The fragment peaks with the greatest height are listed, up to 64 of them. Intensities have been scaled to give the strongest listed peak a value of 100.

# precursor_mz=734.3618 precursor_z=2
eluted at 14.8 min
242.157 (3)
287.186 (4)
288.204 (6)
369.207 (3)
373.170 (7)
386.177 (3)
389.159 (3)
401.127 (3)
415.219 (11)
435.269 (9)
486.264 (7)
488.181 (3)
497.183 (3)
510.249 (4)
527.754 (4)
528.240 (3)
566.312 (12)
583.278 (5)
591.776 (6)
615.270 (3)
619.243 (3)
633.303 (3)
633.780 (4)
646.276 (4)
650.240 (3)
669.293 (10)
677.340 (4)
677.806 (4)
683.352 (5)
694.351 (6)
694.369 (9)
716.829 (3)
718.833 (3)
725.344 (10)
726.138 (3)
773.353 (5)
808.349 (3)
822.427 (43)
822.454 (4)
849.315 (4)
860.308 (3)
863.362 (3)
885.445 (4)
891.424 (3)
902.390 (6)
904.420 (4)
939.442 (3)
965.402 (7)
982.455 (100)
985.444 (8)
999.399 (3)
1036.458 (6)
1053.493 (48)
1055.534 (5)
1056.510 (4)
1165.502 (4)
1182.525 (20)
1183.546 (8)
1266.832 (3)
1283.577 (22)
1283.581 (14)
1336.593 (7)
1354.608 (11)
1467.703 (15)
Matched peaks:
| m/z | ion |
|---|---|
| 288.204 | y2 |
| 373.170 | int ATEA |
| 415.219 | b4 |
| 435.269 | y3 |
| 486.264 | b5 |
| 566.312 | y4 |
| 591.776 | y9²⁺ |
| 633.303 | y10-H2O²⁺ |
| 633.780 | y10-NH3²⁺ |
| 646.276 | b6 |
| 669.293 | y11-NH3²⁺ |
| 677.340 | y5-NH3 |
| 677.806 | y11²⁺ |
| 694.369 | y5 |
| 725.344 | precursor-H2O²⁺ |
| 822.427 | y6 |
| 902.390 | b8 |
| 982.455 | y7 |
| 1036.458 | y8-NH3 |
| 1053.493 | y8 |
| 1165.502 | y9-NH3 |
| 1182.525 | y9 |
| 1283.581 | y10 |
| 1336.593 | y11-H2O |
| 1354.608 | y11 |
| 1467.703 | precursor |
Peptide matches: {"IATEAC(+57.02)QQMFLR": 0.99}
PTMs: carbamidomethylation on C6 | Calculated monoisotopic mass: 1466.7010 Da | Intensity explained: 70% | From protein: Histone H2B variant L1 (H2bl1, Q9D9Z7) | Order taken from the database: L11-R12

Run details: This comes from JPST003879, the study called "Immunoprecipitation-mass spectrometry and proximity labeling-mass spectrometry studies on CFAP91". Biological source: Mus musculus. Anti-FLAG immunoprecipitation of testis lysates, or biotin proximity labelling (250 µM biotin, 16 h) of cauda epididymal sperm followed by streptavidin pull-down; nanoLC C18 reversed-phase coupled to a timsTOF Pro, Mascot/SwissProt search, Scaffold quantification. Recorded for this sample: method: nanoLC-MS/MS, timsTOF Pro. Proteins were proteolysed with trypsin.